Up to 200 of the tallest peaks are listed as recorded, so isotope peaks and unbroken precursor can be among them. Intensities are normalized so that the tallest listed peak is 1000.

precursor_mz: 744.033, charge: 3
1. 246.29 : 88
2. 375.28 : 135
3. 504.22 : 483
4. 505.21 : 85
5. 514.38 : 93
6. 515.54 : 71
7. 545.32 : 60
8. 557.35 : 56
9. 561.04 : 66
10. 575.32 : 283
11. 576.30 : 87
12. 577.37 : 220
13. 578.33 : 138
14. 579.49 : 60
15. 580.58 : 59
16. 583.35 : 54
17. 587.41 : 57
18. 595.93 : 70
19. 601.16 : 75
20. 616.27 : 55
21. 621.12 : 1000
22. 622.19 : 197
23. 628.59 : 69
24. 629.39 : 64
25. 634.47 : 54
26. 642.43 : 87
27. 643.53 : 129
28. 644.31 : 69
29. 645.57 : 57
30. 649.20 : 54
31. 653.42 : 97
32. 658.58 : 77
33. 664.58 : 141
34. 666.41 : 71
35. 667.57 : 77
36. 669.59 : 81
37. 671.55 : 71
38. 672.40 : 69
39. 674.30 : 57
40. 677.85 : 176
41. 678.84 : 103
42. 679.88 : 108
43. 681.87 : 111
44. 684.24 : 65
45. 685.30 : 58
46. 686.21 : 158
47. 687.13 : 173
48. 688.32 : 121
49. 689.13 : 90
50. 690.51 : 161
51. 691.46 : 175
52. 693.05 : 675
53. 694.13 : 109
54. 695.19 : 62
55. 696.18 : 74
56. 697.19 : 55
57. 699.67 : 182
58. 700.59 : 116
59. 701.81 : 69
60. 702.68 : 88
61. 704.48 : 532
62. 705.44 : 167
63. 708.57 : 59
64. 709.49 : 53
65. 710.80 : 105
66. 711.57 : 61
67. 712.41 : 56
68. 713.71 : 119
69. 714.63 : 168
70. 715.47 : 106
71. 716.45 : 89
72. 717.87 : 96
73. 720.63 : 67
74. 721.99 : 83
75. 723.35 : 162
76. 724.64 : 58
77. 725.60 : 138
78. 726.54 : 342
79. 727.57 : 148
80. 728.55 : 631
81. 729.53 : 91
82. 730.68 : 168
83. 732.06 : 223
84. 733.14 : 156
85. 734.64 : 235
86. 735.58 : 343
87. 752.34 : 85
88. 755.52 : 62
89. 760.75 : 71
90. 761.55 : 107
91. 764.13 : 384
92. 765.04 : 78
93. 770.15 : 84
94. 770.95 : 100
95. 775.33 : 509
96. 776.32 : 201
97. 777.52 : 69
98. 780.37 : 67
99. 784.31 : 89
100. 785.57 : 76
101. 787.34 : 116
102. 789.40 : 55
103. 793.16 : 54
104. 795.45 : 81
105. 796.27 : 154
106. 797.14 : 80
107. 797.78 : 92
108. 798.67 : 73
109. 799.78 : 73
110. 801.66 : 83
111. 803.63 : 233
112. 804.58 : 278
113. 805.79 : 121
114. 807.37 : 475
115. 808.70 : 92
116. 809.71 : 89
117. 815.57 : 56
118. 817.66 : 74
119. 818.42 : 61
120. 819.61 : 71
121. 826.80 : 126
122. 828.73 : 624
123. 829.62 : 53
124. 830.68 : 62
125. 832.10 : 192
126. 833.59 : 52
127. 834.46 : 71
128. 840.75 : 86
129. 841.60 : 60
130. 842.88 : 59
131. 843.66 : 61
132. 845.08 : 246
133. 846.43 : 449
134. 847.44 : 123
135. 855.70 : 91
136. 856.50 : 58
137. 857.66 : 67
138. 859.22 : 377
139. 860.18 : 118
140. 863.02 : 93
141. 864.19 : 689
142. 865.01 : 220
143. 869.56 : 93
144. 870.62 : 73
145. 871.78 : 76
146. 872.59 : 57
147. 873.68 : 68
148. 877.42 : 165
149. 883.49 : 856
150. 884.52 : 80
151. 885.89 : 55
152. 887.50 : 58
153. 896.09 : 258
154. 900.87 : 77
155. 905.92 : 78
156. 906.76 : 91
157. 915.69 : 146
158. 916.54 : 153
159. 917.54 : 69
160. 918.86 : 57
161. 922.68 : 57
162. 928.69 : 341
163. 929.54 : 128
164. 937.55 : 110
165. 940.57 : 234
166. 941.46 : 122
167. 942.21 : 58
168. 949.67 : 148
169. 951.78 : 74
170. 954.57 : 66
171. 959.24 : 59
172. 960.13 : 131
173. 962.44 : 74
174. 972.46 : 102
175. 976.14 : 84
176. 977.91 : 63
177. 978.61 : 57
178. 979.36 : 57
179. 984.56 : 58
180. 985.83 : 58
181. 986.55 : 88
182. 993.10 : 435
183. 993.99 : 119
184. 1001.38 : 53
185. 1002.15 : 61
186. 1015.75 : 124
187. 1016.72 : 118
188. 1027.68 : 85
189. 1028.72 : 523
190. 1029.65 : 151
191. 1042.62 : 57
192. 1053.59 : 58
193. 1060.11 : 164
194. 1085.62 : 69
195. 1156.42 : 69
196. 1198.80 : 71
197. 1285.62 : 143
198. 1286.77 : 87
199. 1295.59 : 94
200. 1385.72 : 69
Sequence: SILAEQVQASEEVAAEAEEAR
Match confidence: 99%
Chemical formula: C92H152N26O38; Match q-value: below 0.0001; Protein: Myosin heavy chain, non-muscle (CGI_10008717, K1QXX7); Species: Magallana gigas; Neutral mass: 2229.077 Da
Identified fragments:
246.29  y2
375.28  y3
504.22  y4
505.21  y4 M+1
514.38  b5 or b10 2+
575.32  y5
576.30  y5 M+1
642.43  b6
643.53  b12 2+
693.05  b13 2+
704.48  y6
705.44  y6 M+1
728.55  b14 2+
764.13  b15 2+
775.33  y7
776.32  y7 M+1
828.73  b16 2+
846.43  y8
847.44  y8 M+1
859.22  y16 2+
864.19  b17 2+
869.56  b8
928.69  b18 2+
940.57  b9
941.46  b9 M+1
993.10  b19 2+
1015.75  y19 2+
1028.72  b20 2+
1285.62  b12
1286.77  b12 M+1

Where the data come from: Source species: Magallana gigas. Conditions of this sample: material: gill mitochondria; extract: phosphoprotein-enriched mitochondrial proteins. The peptides result from digestion with trypsin. Fragments were measured at unit resolution, so match them within 0.5 m/z.